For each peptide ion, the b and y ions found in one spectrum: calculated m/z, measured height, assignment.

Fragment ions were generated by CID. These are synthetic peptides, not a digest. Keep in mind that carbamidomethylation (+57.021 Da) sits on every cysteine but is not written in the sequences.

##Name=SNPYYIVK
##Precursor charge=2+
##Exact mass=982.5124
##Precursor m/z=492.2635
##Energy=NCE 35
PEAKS
[782.445,100.0] [y6] [391.726,69.0] [y6++] [202.082,35.0] [b2]
[246.181,2.0] [y2] [359.265,2.0] [y3] [522.329,2.0] [y4]
[685.392,2.0] [y5] [448.747,1.0] [y7++] [837.414,1.0] [b7]

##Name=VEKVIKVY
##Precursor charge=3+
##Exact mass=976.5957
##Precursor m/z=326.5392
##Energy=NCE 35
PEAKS
[439.771,100.0] [y7++] [311.202,34.0] [y5++] [375.250,30.0] [y6++]
[182.081,19.0] [y1] [409.245,19.0] [y3] [398.768,13.0] [b7++]
[522.329,13.0] [y4] [229.118,10.0] [b2] [621.397,7.0] [y5]
[285.186,6.0] [b5++] [281.150,5.0] [y2] [228.644,4.0] [b4++]
[261.668,4.0] [y4++] [357.213,4.0] [b3] [349.234,3.0] [b6++]
[456.282,3.0] [b4] [569.366,2.0] [b5]

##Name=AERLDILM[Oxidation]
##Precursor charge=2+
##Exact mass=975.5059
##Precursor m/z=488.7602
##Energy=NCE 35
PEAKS
[388.720,100.0] [y6++] [811.467,89.2] [b7] [406.237,70.3] [b7++]
[166.053,62.2] [y1] [470.272,43.2] [b4] [279.137,35.1] [y2]
[392.221,35.1] [y3] [698.383,21.6] [b6] [357.188,18.9] [b3]
[453.242,18.9] [y7++] [201.087,13.5] [b2] [349.695,8.1] [b6++]
[585.299,8.1] [b5] [776.433,8.1] [y6] [507.248,5.4] [y4]

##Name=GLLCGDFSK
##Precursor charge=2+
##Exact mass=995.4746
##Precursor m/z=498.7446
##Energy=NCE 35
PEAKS
[413.692,100.0] [y7++] [713.292,57.0] [y6] [826.376,29.0] [y7]
[553.262,26.0] [y5] [284.197,14.0] [b3] [444.228,11.0] [b4]
[171.113,7.0] [b2] [381.213,4.0] [y3] [763.344,3.0] [b7]
[850.376,3.0] [b8] [234.145,2.0] [y2] [616.276,2.0] [b6]
[470.234,1.0] [y8++]

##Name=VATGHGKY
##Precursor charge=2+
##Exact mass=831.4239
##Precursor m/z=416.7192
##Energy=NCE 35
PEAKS
[331.666,100.0] [y6++] [662.326,92.1] [y6] [367.198,64.1] [y3]
[651.357,39.3] [b7] [182.081,32.6] [y1] [171.113,31.5] [b2]
[561.278,25.9] [y5] [733.363,21.4] [y7] [466.241,20.2] [b5]
[504.257,15.7] [y4] [326.182,14.6] [b7++] [252.632,11.2] [y4++]
[272.160,9.0] [b3] [310.176,6.7] [y2] [523.262,4.5] [b6]
[281.143,2.2] [y5++] [329.182,2.2] [b4]

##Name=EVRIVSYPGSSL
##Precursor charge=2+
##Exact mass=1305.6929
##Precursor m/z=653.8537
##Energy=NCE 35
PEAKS
[460.240,100.0] [y5] [847.467,100.0] [b7] [597.372,19.0] [b5]
[588.306,13.0] [b11++] [710.336,12.0] [y7] [623.304,10.0] [y6]
[684.404,10.0] [b6] [1088.573,10.0] [b10] [544.790,4.0] [b10++]
[219.134,3.0] [y2] [424.237,3.0] [b7++] [1001.541,3.0] [b9]
[385.219,2.0] [b3] [498.303,2.0] [b4] [809.404,2.0] [y8]
[922.488,2.0] [y9] [501.274,1.0] [b9++] [1078.589,1.0] [y10]

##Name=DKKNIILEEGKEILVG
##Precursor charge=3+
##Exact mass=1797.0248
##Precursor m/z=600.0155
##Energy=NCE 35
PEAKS
[812.469,100.0] [b14++] [542.306,57.0] [b9++] [755.927,30.1] [b13++]
[715.435,5.4] [y7] [477.785,4.3] [b8++] [712.435,4.3] [b6]
[356.721,3.2] [b6++] [413.263,3.2] [b7++] [570.817,3.2] [b10++]
[699.385,3.2] [b12++] [844.477,3.2] [y8] [862.004,3.2] [b15++]
[175.108,2.1] [y2] [486.267,2.1] [b4] [777.959,2.1] [y14++]
[825.519,2.1] [b7] [973.520,2.1] [y9] [634.864,1.1] [b11++]
[713.911,1.1] [y13++] [1086.604,1.1] [y10]

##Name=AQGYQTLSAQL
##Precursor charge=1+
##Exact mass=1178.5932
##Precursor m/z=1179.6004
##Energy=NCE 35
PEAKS
[1048.506,100.0] [b10] [920.447,49.0] [b9] [762.378,35.0] [b7]
[849.410,32.0] [b8] [632.361,18.0] [y6] [980.505,10.0] [y9]
[649.294,7.0] [b6] [760.420,7.0] [y7] [531.314,4.0] [y5]
[923.483,4.0] [y8] [548.246,3.0] [b5] [420.188,2.0] [b4]
[1108.563,2.0] [y10]

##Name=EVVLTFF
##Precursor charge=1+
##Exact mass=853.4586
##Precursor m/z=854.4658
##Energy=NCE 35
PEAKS
[689.387,100.0] [b6] [542.318,38.7] [b5] [626.355,16.0] [y5]
[441.271,12.0] [b4] [527.286,12.0] [y4] [414.202,6.7] [y3]
[313.155,4.0] [y2] [328.187,2.7] [b3] [725.423,1.3] [y6]

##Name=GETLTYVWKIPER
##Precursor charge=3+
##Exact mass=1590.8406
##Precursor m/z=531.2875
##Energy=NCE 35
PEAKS
[703.396,100.0] [y11++] [596.330,32.8] [y9++] [401.203,17.2] [b4]
[514.298,13.8] [y4] [545.806,12.1] [y8++] [652.872,12.1] [y10++]
[187.071,5.2] [b2] [288.119,5.2] [b3] [414.740,5.2] [y6++]
[321.700,3.4] [y5++] [665.314,3.4] [b6] [175.119,1.7] [y1]
[502.251,1.7] [b5] [642.393,1.7] [y5]